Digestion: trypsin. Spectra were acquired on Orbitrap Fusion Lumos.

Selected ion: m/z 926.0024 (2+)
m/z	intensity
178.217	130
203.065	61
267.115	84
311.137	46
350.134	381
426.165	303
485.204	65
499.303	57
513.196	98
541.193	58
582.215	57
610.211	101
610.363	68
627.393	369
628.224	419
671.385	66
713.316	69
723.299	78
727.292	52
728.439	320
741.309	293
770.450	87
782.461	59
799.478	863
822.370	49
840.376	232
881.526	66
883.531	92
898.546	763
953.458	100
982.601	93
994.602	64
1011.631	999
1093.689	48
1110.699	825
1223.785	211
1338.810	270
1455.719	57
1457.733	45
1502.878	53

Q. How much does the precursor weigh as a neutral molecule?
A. With 1.00728 as the proton mass, (m/z − 1.00728) × 2 = 1849.990 Da.

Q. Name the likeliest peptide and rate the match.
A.
  SDFYDIVLVATPLNRK (prob. 0.99)

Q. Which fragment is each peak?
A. 203.065 b2, 311.137 int. FY, 350.134 b3, 426.165 int. DFY, 485.204 a4, 513.196 b4, 541.193 int. DFYD, 610.211 b5-H2O, 610.363 y5-NH3, 627.393 y5, 628.224 b5, 713.316 a6, 723.299 b6-H2O, 728.439 y6, 741.309 b6, 799.478 y7, 822.370 b7-H2O, 840.376 b7, 881.526 y8-NH3, 898.546 y8, 953.458 b8, 994.602 y9-NH3, 1011.631 y9, 1110.699 y10, 1223.785 y11, 1338.810 y12

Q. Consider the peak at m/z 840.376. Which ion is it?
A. m/z 840.376, ion b7, the first 7 residues (SDFYDIV), charge 1+.

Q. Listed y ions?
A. y5, y6, y7, y8, y9, y10, y11 and y12.

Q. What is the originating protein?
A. Prenylcysteine oxidase 1 (PCYOX1, Q9UHG3), residues 305 to 320.

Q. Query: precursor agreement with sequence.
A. -1.9 ppm, based on a calculated m/z of 926.0042.